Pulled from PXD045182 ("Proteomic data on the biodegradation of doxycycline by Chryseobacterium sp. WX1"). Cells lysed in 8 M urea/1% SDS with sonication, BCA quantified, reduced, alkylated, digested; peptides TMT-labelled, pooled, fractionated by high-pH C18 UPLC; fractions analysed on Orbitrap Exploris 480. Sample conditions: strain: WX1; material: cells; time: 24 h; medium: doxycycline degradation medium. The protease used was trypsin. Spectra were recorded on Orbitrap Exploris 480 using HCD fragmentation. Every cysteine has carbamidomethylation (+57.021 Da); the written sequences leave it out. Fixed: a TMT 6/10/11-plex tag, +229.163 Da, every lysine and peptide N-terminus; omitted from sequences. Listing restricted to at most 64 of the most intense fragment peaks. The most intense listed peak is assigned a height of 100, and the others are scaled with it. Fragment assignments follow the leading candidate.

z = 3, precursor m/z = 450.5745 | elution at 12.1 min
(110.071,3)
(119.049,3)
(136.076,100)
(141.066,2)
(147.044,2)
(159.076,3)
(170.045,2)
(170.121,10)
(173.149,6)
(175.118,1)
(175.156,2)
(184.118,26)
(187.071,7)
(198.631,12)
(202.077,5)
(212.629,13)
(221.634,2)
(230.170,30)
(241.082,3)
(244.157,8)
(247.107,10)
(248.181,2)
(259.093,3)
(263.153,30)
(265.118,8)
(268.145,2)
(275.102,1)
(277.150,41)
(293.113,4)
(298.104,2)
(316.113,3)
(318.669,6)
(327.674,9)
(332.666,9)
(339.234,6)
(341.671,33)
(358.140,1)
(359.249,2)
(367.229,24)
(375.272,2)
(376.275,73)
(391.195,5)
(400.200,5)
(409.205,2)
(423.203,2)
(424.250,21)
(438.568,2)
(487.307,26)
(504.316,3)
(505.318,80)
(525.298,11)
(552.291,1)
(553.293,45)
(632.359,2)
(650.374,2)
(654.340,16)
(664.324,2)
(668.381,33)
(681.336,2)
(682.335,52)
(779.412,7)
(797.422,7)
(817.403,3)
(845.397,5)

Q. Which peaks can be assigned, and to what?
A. y1 +K 376.28 | y2 +E 505.32 | y3 +Y 668.38 | y4 +E 797.42 | b1 +H 367.23 | b1^2 184.12 | b2 +G 424.25 | b2^2 212.63 | b3 +E 553.29 | b3^2 277.15 | b4 +E 682.34 | b4^2 341.67 | b5 +Y 845.40 | b5^2 423.20 | y1-NH3 359.25 | y2-H2O 487.31 | y2-H2O^2 244.16 | y3-H2O 650.37 | y4-H2O 779.41 | b3-H2O^2 268.15 | b4-H2O 664.32 | b4-H2O^2 332.67 | a1 339.23 | a3 525.30 | a4 654.34 | a5 817.40 | int. GE-CO 159.08 | int. GE 187.07 | int. EE-H2O 241.08 | int. EE 259.09 | int. EY-CO 265.12 | int. EY-H2O 275.10 | int. EY 293.11 | int. GEE-H2O 298.10 | int. GEE 316.11 | imm H 110.07 | imm Y 136.08 | whole tag 230.17

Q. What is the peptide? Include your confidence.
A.
1) HGEEYEK (0.99)